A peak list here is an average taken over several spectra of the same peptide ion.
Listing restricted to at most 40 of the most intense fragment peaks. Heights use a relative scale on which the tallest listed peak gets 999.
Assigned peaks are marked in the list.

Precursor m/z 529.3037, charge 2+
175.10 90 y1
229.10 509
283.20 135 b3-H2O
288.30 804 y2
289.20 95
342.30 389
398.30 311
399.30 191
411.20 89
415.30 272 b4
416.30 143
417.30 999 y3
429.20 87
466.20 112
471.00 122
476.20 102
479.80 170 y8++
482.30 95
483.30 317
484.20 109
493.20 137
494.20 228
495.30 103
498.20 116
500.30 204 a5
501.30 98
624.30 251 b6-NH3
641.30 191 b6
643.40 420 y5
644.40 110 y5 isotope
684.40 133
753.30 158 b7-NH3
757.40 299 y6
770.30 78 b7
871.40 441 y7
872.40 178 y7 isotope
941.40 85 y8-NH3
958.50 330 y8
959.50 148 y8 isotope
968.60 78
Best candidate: VSNNLLELR [99%]
Modifications: none; Elemental formula: C45H80N14O15; Monoisotopic mass: 1056.5928 Da; Share of listed intensity explained: 60%; Protein: L-aspartate oxidase (nadB, P10902); Location: 483-491; Taxon: Escherichia coli

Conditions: The sample analysed here came from Escherichia coli. Fragmentation mode: CID. Expect fragment mass errors of up to 0.5 m/z.